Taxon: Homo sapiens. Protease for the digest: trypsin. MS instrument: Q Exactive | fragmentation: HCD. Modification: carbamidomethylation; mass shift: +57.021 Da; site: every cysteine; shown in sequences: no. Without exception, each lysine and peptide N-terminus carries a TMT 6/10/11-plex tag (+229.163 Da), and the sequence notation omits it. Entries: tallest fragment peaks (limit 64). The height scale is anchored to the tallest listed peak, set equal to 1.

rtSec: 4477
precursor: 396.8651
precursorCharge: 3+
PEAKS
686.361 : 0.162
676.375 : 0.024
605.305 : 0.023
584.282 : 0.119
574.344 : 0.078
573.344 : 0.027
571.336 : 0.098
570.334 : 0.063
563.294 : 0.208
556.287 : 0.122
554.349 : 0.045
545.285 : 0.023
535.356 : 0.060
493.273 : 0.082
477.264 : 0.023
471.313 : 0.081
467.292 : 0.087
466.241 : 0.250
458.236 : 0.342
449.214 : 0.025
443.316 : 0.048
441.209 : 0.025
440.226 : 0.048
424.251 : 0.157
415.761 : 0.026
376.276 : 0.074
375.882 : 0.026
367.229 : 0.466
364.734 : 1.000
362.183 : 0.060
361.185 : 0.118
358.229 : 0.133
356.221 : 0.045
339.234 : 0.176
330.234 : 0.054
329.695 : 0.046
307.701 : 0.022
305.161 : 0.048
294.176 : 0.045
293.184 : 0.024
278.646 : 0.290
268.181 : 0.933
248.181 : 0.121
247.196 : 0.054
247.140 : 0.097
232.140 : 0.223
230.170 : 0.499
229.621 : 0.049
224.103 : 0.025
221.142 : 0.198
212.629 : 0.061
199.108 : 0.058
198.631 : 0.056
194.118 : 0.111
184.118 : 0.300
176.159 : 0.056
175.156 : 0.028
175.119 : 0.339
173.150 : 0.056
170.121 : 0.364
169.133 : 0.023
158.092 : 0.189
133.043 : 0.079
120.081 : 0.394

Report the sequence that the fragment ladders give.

Precursor neutral mass is 1187.573 Da (m/z 396.8651, charge state 3+).

Stepping through the y ions from the C-terminus, beginning from water plus a proton (19.018):
y1 175.119: +156.101 = R
y2 232.140: +57.021 = G
y3 361.185: +129.045 = E
y4 458.236: +97.051 = P
y5 605.305: +147.069 = F
From the last y ion up to MH+: 583.28 = an unassigned stretch

b ladder as read from the N-terminus, with a proton (1.007) as the base:
b1 367.229: +366.222 = H with the terminal +229.16
b2 424.251: +57.022 = G
b3 584.282: +160.031 = C(+57.02)

The match is the peptide HGCFPEGR. Its calculated mass is 1187.571 Da.

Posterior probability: 0.99
Identified fragments:
| m/z | ion |
|---|---|
| 120.081 | imm F |
| 133.043 | imm C(cam) |
| 158.092 | y1-NH3+ |
| 175.119 | y1+ |
| 184.118 | b1++ |
| 212.629 | b2++ |
| 229.621 | y4++ |
| 230.170 | cleaved tag |
| 232.140 | y2+ |
| 339.234 | a1+ |
| 361.185 | y3+ |
| 367.229 | b1+ |
| 424.251 | b2+ |
| 440.226 | y4-H2O+ |
| 441.209 | y4-NH3+ |
| 458.236 | y4+ |
| 556.287 | a3+ |
| 584.282 | b3+ |
| 605.305 | y5+ |